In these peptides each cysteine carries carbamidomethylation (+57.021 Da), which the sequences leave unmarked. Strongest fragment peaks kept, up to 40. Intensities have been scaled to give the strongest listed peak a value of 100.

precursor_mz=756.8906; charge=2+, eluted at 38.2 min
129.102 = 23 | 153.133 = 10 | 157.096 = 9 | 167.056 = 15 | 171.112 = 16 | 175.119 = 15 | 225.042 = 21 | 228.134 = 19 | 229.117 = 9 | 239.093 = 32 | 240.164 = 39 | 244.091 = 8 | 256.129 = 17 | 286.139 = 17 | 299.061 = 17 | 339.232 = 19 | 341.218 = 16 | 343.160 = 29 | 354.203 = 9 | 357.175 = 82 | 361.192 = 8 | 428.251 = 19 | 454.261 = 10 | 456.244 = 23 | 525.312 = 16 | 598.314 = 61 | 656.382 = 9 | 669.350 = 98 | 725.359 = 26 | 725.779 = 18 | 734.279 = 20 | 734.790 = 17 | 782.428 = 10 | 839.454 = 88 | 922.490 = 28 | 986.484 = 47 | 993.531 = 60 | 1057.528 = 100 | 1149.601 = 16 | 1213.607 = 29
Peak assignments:
* 129.102 = int(GV-CO)
* 153.133 = y1
* 157.096 = int(GV)
* 171.112 = int(IG)
* 228.134 = int(GVA)
* 229.117 = int(DI)
* 240.164 = y2
* 286.139 = int(DIG)
* 339.232 = y3
* 341.218 = int(IGVA)
* 357.175 = b4
* 428.251 = a5
* 454.261 = y4
* 456.244 = b5
* 598.314 = y6
* 669.350 = y7
* 782.428 = y8
* 839.454 = y9
* 922.490 = y10-CH4SO
* 986.484 = y10
* 993.531 = y11-CH4SO
* 1057.528 = y11
* 1213.607 = y13
Rank 1: ADIGVAM[Oxidation]GIAGSDVSK[Label:13C(6)] (secure, 99%)
Modified residues: oxidation on M7 and a heavy SILAC label on K16
Formula: C56[13C]6H107N17O24S
Monoisotopic mass: 1511.7597 Da
Precursor error: +4.6 ppm
Share of listed intensity explained: 74%
Bonds covered: 12 of 15
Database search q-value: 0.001
From protein: Sodium/potassium-transporting ATPase subunit alpha-3 (Atp1a3, Q6PIC6)
Location: 718-733
Protein's organism: Mus musculus
Measured neutral mass: 1511.767 Da

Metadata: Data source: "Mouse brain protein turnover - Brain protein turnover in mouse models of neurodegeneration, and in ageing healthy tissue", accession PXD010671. Sample: Mus musculus. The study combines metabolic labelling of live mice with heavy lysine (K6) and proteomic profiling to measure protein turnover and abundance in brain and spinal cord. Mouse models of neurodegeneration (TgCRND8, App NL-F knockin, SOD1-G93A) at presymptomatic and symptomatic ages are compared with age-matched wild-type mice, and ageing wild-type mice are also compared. Recorded for this sample: medium: heavy lysine (13C6-lysine) diet. The protease here was trypsin. Tandem mass spectra were obtained on Q Exactive by means of HCD fragmentation.